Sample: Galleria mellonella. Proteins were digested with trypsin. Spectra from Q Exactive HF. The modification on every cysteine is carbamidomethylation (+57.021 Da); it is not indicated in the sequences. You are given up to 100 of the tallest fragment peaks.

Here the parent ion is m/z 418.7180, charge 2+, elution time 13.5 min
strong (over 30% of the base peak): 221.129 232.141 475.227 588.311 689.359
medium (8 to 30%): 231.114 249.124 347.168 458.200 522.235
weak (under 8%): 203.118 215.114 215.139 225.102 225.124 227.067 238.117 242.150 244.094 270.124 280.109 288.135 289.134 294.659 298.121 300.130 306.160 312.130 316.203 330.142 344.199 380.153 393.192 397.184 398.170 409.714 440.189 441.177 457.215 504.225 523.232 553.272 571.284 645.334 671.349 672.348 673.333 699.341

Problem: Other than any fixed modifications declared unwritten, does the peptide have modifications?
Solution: No reportable modification.

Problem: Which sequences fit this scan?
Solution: FTIQDGR, probability 99%

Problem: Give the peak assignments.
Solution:
232.141	y2
347.168	y3
475.227	y4
238.117	y4++
588.311	y5
294.659	y5++
689.359	y6
249.124	b2
215.114	y2-NH3
330.142	y3-NH3
457.215	y4-H2O
458.200	y4-NH3
571.284	y5-NH3
671.349	y6-H2O
231.114	b2-H2O
344.199	b3-H2O
221.129	a2
409.714	parent-H2O++
215.139	int TI
242.150	int IQ
244.094	int QD

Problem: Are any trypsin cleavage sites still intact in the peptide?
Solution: Zero missed sites.

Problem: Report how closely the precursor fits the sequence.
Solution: +3.1 ppm, based on a calculated m/z of 418.7167.